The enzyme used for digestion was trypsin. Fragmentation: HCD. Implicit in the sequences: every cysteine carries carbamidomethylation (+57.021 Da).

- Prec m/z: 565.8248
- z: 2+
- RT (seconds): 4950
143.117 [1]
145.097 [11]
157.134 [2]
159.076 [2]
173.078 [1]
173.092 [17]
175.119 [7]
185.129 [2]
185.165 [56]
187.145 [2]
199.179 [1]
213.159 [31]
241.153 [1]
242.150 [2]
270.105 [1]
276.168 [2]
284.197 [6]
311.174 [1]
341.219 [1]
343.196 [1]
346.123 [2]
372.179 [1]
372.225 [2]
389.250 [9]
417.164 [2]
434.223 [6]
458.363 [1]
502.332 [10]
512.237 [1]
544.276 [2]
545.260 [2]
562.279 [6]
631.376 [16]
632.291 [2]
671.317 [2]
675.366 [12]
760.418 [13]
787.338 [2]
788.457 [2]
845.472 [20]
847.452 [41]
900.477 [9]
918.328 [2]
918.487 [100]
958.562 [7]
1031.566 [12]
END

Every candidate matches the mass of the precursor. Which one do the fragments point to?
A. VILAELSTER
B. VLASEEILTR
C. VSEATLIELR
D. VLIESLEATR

Final answer: B, VLASEEILTR. b and y ions matched to peaks: 4 for A, 11 for B, 2 for C and 5 for D.

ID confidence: 99%
Fragment assignments:
918.49  y8
185.17  a2
847.45  y7
213.16  b2
631.38  y5
760.42  y6
1031.57  y9
502.33  y4
389.25  y3
900.48  y8-H2O
175.12  y1
284.20  b3
185.13  LA internal
276.17  y2
159.08  AS internal
157.13  LA-CO internal
417.16  ASEE internal
372.23  y3-NH3
346.12  SEE internal
372.18  EEI internal